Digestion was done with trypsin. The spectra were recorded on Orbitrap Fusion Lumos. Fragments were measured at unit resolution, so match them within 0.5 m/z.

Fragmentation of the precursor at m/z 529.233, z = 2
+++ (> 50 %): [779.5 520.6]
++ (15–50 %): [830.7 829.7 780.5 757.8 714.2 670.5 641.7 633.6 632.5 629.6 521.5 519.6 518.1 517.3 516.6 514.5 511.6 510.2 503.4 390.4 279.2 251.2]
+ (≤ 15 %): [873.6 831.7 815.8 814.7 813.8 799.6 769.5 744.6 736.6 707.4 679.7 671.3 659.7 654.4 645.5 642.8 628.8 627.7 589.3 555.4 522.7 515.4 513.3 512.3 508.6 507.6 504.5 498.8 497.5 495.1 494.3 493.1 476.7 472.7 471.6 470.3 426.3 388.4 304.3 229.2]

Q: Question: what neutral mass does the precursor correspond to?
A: 1056.451 Da, where the mass equals 2 times (m/z − 1.00728).

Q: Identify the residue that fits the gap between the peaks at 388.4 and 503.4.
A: The interval measures 115.0 and matches aspartate (D), residue mass 115.0.

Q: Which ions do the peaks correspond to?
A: 388.4 [y3 +VNR], 503.4 [y4 +D], 632.5 [y5 +E], 779.5 [y6 +F], 279.2 [b2 +DY], 426.3 [b3 +F], 555.4 [b4 +E], 670.5 [b5 +D], 769.5 [b6 +V], 251.2 [a2], 520.6 [precursor-H2O^2+], 504.5 [y4 M+1], 633.6 [y5 M+1], 671.3 [b5 M+1], 780.5 [y6 M+1]

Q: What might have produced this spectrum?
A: DYFEDVNR
How sure: 99%

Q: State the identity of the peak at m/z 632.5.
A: m/z: 632.5 | Ion: y5 | Description: the last 5 residues (EDVNR), charge 1+